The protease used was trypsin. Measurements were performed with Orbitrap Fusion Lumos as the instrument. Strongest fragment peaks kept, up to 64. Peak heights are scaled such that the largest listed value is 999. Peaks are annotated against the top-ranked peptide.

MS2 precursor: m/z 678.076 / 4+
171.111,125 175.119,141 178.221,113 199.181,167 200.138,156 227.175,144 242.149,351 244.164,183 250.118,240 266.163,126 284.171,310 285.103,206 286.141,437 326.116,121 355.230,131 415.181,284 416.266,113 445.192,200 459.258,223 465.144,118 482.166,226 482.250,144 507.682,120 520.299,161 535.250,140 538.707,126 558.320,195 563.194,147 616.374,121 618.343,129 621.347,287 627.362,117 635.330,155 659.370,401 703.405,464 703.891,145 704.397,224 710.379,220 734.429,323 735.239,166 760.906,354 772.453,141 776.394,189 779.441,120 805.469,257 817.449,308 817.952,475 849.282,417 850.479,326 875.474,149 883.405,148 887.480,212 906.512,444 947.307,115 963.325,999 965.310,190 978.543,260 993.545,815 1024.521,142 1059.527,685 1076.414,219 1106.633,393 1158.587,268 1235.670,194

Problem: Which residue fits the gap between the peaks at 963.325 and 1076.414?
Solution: The distance between the peaks is 113.089, which fits the residue mass of leucine or isoleucine (L/I), 113.084.

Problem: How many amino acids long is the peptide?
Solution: It contains 24 residues.

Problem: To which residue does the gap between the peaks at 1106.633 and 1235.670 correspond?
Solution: They sit 129.037 apart, and that matches glutamate (E) (residue mass 129.043).

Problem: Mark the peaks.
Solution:
y(2): 284.17
y(4): 520.30
y(5): 621.35
y(6): 734.43
y(7): 805.47
y(8): 906.51
y(9): 993.55
y(10): 1106.63
y(11): 1235.67
y(11) 2+: 618.34
y(14) 2+: 760.91
y(15) 2+: 817.45
b(2): 285.10
b(4): 563.19
b(6): 735.24
b(7): 849.28
b(8): 963.33
b(8) 2+: 482.17
b(9): 1076.41
b(9) 2+: 538.71
y(2)-H2O: 266.16
int GL: 171.11
int LL-CO: 199.18
int LL: 227.18
int LDG: 286.14
int DGLE: 415.18
y(15) 2+ iso1: 817.95

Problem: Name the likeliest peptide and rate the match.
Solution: M[Oxidation]HDYDGNNLLDGLELSTAITHVHK [0.99]

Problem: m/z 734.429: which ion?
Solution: m/z 734.429 is labelled y(6), which refers to the last 6 residues (ITHVHK), charge 1+.

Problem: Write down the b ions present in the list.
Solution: b2, b4, b6, b7, b8 and b9.